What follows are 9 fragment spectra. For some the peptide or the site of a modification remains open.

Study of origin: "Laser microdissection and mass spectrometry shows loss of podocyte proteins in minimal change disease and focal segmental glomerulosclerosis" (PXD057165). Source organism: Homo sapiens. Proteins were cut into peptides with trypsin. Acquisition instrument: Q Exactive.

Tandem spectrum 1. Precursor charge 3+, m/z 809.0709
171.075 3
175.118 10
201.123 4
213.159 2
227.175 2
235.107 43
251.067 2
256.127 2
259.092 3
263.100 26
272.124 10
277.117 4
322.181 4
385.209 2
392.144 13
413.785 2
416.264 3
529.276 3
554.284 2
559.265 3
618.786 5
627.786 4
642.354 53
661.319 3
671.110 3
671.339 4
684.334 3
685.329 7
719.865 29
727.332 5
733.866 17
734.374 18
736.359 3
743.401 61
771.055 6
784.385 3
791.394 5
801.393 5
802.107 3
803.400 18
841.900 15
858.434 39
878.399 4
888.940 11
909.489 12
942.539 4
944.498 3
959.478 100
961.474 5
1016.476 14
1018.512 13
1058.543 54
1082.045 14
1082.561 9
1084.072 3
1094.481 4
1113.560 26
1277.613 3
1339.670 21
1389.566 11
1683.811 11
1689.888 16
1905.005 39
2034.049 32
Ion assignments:
y1 175.118
y3 416.264
y5 642.354
y6 743.401
y7 858.434
y8 959.478
y9 1058.543
y16++ 909.489
y17 1905.005
y18 2034.049
y19++ 1082.045
b2 263.100
b3 392.144
b11++ 627.786
b12++ 684.334
b13++ 733.866
b14++ 784.385
b15++ 841.900
y17-NH3++ 944.498
b11-H2O++ 618.786
a2 235.107
prec-NH3+++ 803.400
internal SI 201.123
internal IV 213.159
internal EE 259.092
internal FE 277.117
b13++ isotope 734.374
Peptide: DFEESK(me)GRGFSIVTDTPELQR
Match probability: 0.60
Runners-up: DFEESKGR(me)GFSIVTDTPELQR (0.25); something else (0.15)
These differ only in where the modification sits.
Observed mass: 2424.191 Da

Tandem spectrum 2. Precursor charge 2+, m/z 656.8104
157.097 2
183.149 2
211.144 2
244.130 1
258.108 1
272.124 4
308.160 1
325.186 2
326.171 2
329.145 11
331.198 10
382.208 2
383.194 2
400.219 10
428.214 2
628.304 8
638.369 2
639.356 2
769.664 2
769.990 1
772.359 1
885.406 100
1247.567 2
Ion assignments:
y6 628.304
y8 772.359
y9 885.406
b2 157.097
b3 272.124
b4 329.145
b5 428.214
a3 244.130
a5 400.219
internal P(ox)GS 258.108
Peptide: GVDGVP(ox)GSP(ox)GP(ox)P(ox)GR
Match probability: 0.40
Runners-up: something else (0.60)
Observed mass: 1311.606 Da

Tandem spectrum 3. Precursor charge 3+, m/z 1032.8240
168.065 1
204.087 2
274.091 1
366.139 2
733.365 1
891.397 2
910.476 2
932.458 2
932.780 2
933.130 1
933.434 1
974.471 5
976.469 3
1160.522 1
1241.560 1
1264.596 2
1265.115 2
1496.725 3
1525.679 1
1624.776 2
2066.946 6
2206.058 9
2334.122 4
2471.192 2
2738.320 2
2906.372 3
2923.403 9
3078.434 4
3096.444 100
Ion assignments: no assignments
Peptide: none found
Observed mass: 3095.450 Da

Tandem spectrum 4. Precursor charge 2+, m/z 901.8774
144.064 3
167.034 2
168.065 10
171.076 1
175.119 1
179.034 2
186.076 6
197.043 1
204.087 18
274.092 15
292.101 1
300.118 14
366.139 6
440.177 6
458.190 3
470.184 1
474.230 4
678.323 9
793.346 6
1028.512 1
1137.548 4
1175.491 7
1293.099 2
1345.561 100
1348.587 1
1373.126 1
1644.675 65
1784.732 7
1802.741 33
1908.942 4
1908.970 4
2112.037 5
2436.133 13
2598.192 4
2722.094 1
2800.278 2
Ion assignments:
y1 175.119
y4 474.230
y6 678.323
y7 793.346
y11 1175.491
y13 1345.561
y16 1644.675
b5 458.190
b5-H2O 440.177
prec 1802.741
internal P(ox)G 171.076
internal P(ox)GE 300.118
internal P(ox)GEP(ox)G 470.184
Peptide: GTP(ox)GEP(ox)GPP(ox)GDDGFP(ox)GER
Match probability: 0.35
Runners-up: something else (0.65)
Observed mass: 1801.740 Da

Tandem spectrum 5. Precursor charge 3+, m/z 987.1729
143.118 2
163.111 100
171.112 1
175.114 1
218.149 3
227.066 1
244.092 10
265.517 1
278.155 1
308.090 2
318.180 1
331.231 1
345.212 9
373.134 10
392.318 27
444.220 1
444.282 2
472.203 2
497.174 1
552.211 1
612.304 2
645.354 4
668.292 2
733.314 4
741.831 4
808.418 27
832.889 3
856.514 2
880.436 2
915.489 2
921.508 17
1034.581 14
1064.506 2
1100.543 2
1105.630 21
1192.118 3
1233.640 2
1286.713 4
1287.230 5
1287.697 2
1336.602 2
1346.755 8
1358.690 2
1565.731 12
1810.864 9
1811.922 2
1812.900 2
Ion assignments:
y2 218.149
y3 331.231
y6 645.354
y7 808.418
y8 921.508
y9 1034.581
y10 1105.630
y13 1346.755
b2 244.092
b3 373.134
b4 472.203
b6 733.314
b2-NH3 227.066
internal FLG 318.180
Peptide: DQEVNFQEYVTFLGALALIYNEALK(me)G
Match probability: 0.40
Runners-up: something else (0.60)
Observed mass: 2958.497 Da

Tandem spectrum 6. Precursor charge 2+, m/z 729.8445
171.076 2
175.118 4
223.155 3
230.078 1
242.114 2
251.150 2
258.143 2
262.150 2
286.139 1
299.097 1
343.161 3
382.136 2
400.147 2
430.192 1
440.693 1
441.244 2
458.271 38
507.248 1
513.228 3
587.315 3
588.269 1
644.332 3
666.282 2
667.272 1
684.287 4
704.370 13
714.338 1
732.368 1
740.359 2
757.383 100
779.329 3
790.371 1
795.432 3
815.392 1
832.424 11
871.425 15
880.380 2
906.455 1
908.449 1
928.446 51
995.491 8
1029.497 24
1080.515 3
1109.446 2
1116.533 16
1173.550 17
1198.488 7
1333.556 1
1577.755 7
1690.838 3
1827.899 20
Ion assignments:
y1 175.118
y4 458.271
y5 587.315
y6 644.332
y7 757.383
y8 871.425
y9 928.446
y10 1029.497
y11 1116.533
y12 1173.550
b3 286.139
b4 343.161
b5 430.192
b7 588.269
y4-NH3 441.244
y7-NH3 740.359
b6-H2O 513.228
b8-H2O 684.287
a3 258.143
internal P(ox)G 171.076
Peptide: GDLGSTGNP(ox)GEP(ox)GLR
Match probability: 0.75
Runners-up: something else (0.25)
Observed mass: 1457.674 Da

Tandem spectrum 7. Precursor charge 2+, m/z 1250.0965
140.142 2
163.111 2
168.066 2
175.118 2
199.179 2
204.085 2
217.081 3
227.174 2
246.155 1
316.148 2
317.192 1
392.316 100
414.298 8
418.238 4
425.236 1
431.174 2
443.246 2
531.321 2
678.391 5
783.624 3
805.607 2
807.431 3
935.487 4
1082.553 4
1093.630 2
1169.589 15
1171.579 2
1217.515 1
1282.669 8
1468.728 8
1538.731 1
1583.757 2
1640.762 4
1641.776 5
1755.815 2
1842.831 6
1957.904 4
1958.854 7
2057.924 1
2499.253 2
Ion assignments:
y4 418.238
y5 531.321
y6 678.391
y7 807.431
y8 935.487
y9 1082.553
y10 1169.589
y11 1282.669
y13 1468.728
y14 1583.757
y15 1640.762
y16 1755.815
y17 1842.831
y18 1957.904
b2 227.174
b4 443.246
b12 1217.515
b4-H2O 425.236
a2 199.179
internal SEV 316.148
y15 isotope 1641.776
Peptide: LISEVDSDGDGEISFQEFLT(fo)AAK
Match probability: 0.85
Runners-up: something else (0.15)
Molecular formula: C109H167N25O42; Matched intensity: 37%; Observed mass: 2498.178 Da

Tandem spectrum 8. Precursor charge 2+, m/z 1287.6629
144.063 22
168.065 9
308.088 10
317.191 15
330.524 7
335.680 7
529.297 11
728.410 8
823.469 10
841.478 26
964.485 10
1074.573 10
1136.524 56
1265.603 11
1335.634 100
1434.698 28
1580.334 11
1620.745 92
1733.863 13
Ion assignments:
y3 317.191
y9 964.485
y11 1136.524
y13 1335.634
y14 1434.698
y16 1620.745
y17 1733.863
b6 529.297
b9 841.478
b9-H2O 823.469
Peptide: AVSSAIAQLLGEVAQGN(deam)ENYAGIAAR
Match probability: 0.85
Runners-up: something else (0.15)
Molecular formula: C110H180N32O39; Matched intensity: 79%; Observed mass: 2573.311 Da

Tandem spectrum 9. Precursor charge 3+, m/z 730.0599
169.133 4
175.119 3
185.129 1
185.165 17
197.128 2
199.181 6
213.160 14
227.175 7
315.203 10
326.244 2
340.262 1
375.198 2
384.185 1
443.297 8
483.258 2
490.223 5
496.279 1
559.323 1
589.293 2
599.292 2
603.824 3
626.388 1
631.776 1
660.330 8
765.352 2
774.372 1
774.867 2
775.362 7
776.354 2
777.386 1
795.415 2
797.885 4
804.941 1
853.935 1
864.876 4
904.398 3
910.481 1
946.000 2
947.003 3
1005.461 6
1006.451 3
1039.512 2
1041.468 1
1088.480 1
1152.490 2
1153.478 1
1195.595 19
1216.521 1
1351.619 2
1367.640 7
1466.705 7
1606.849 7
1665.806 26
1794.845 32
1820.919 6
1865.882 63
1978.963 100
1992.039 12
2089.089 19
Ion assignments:
y3 315.203
y4 443.297
y10++ 603.824
y14 1606.849
y16++ 910.481
y17++ 946.000
y18 1992.039
y19 2089.089
b2 197.128
b5 483.258
y14-NH3++ 795.415
a2 169.133
Peptide: VPTANVSVVDLTC(triox)RLEKPAK
Match probability: 0.35
Runners-up: something else (0.65)
Observed mass: 2187.158 Da